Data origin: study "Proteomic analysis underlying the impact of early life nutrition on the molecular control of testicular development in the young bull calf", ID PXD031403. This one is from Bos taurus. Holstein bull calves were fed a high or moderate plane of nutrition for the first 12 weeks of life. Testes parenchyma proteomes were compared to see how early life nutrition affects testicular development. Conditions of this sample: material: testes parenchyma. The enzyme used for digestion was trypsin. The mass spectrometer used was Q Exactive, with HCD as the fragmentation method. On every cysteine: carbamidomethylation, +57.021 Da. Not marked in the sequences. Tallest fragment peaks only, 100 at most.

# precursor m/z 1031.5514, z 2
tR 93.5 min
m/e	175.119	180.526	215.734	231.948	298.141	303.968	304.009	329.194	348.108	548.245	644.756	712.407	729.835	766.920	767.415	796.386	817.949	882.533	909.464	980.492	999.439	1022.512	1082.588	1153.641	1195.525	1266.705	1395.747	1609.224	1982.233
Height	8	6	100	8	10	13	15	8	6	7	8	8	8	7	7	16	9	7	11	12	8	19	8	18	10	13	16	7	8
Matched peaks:
175.119: y1
329.194: y3
712.407: y7
1082.588: y11
1153.641: y12
1266.705: y13
1395.747: y14
766.920: y15++
796.386: b7
909.464: b8
980.492: b9
298.141: b3-H2O
767.415: y15++ isotope
Sequence: DTVITHELAAEVAGNLVGPR
Estimated confidence: 0.90
Theoretical neutral mass: 2061.0855 Da
Precursor mass error: +1.3 ppm
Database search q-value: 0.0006
Organism: Bos taurus
Order not shown by the fragments: D1-T5, A10-A13, G14-V17, G18-P19